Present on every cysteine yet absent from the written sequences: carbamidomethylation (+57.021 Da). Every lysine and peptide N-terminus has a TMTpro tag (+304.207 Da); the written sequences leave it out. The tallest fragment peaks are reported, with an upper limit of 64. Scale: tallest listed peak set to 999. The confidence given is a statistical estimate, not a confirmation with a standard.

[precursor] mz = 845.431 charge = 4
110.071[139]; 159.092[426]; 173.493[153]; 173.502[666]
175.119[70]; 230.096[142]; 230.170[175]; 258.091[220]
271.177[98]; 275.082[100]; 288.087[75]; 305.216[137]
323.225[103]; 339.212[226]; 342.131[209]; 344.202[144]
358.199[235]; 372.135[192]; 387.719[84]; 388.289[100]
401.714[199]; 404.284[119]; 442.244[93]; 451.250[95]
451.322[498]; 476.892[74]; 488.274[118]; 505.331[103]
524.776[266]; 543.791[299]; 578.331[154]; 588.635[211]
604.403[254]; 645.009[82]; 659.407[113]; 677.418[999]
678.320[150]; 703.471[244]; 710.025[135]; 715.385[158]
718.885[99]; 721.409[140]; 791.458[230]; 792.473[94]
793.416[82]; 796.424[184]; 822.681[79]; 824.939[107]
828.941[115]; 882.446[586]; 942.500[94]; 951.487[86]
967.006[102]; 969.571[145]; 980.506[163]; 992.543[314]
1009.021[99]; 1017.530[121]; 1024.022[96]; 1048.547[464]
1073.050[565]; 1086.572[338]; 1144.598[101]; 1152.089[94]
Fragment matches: 451.322 = y1, 677.418 = y3, 339.212 = y3^2, 791.458 = y4, 951.487 = y5, 1048.547 = y6, 524.776 = y6^2, 578.331 = b2, 715.385 = b3, 358.199 = b3^2, 401.714 = b4^2, 451.250 = b5^2, 1086.572 = b7, 543.791 = b7^2, 796.424 = b12^2, 824.939 = b13^2, 882.446 = b14^2, 588.635 = b14^3, 980.506 = b16^2, 1009.021 = b17^2, 1073.050 = b18^2, 659.407 = y3-H2O, 387.719 = y4-NH3^2, 442.244 = b5-H2O^2, 718.885 = b11-H2O^2, 230.096 = internal-PC-CO, 258.091 = internal-PC, 275.082 = internal-CN, 372.135 = internal-PCN, 110.071 = H immonium, 159.092 = W immonium, 305.216 = whole tag
Putative peptide: CLHSVGQPLTGHGDPVGQWPCNPEK
Probability: 99%
Modified residues: only the fixed ones | Theoretical neutral mass: 3377.6894 Da | Matched intensity: 63% | Bond coverage: 16 of 24 | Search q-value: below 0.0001 | From protein: Phosphoenolpyruvate carboxykinase [GTP], mitochondrial (Pck2, Q8BH04) | Precursor neutral mass: 3377.695 Da

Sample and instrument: organism=Mus musculus. Enzyme used for proteolysis: trypsin. Instrument used: Orbitrap Fusion. Fragmentation used: HCD.